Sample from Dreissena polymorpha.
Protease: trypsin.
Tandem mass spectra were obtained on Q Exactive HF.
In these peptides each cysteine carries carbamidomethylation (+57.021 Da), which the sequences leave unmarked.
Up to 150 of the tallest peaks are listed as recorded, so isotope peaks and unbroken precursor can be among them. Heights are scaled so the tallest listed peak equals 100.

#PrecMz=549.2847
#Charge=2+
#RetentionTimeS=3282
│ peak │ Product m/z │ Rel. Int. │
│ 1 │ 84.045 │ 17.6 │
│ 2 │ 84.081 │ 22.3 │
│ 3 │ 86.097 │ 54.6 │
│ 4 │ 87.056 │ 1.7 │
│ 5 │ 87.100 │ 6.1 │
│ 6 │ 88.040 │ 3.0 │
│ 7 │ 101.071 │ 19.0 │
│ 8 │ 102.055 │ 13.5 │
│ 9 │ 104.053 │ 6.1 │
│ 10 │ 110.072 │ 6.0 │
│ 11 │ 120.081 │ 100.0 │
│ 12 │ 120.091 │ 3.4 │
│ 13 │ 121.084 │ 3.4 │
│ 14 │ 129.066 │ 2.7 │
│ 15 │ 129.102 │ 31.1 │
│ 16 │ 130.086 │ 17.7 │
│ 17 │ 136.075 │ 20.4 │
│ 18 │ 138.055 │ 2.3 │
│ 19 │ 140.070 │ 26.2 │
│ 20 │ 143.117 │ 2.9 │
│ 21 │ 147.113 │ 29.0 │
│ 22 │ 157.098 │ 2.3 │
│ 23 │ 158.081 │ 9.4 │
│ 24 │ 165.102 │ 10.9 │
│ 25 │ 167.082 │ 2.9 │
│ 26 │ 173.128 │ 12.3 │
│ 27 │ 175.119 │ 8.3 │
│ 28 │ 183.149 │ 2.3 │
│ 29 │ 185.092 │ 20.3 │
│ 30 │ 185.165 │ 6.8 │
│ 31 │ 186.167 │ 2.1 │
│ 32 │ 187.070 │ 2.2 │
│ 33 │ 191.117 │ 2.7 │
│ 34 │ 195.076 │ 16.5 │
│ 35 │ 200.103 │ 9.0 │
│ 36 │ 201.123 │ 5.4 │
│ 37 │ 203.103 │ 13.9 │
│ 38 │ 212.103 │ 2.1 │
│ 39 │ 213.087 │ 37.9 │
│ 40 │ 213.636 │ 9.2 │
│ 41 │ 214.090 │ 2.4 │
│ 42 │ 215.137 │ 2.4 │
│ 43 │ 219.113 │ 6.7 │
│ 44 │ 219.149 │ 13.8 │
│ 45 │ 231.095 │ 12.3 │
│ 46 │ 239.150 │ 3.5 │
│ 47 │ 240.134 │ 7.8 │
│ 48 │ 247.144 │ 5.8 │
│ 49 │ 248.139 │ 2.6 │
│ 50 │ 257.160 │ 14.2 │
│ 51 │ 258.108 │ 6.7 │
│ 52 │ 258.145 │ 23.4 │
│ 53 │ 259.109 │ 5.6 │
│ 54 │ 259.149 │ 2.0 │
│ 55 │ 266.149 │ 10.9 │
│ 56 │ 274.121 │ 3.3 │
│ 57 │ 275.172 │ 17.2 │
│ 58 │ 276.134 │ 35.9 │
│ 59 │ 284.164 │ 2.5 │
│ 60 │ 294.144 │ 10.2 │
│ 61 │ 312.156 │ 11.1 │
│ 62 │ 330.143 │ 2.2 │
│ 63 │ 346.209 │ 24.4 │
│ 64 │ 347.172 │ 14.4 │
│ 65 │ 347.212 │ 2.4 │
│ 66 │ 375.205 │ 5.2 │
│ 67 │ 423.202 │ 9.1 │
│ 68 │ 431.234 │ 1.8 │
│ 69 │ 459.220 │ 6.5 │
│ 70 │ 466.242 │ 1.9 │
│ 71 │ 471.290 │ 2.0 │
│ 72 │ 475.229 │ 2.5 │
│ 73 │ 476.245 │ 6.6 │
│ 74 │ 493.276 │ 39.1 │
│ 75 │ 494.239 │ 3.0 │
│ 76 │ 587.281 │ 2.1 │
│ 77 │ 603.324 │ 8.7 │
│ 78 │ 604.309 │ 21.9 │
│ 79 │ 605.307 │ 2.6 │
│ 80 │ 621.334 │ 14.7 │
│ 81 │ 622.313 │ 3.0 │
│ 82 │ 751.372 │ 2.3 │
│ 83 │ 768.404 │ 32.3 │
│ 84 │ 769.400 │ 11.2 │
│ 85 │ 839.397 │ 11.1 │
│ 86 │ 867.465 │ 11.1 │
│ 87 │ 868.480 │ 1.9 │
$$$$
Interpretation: ETVFQFAQK
How sure: confident, 99%
Modifications: none
Error: -0.4 ppm
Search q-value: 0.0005
Protein: Uncharacterized protein (DPMN_024711, A0A9D4LRV9)
Neutral mass: 1096.555 Da
Residues whose order the peaks leave open: E1-T2
Annotation: 84.045 -> imm E-H2O | 84.081 -> imm K-NH3 | 101.071 -> imm Q | 102.055 -> a1+ | 120.081 -> imm F | 121.084 -> imm F 13C | 129.102 -> y1-H2O+ | 130.086 -> y1-NH3+ | 147.113 -> y1+ | 173.128 -> TV-CO internal | 191.117 -> FA-CO internal | 200.103 -> AQ internal | 201.123 -> TV internal | 203.103 -> a2+ | 213.087 -> b2-H2O+ | 214.090 -> b2-H2O+ 13C | 219.113 -> FA internal | 231.095 -> b2+ | 247.144 -> y4++ | 248.139 -> FQ-CO internal | 257.160 -> y2-H2O+ | 258.145 -> y2-NH3+ | 259.149 -> y2-NH3+ 13C | 275.172 -> y2+ | 276.134 -> FQ internal | 312.156 -> b3-H2O+ | 346.209 -> y3+ | 347.172 -> QFA internal | 347.212 -> y3+ 13C | 375.205 -> VFQ internal | 423.202 -> FQF internal | 459.220 -> b4-H2O+ | 475.229 -> QFAQ internal | 476.245 -> y4-NH3+ | 493.276 -> y4+ | 494.239 -> FQFA internal | 587.281 -> b5-H2O+ | 604.309 -> y5-NH3+ | 605.307 -> y5-NH3+ 13C | 621.334 -> y5+ | 751.372 -> y6-NH3+ | 768.404 -> y6+ | 867.465 -> y7+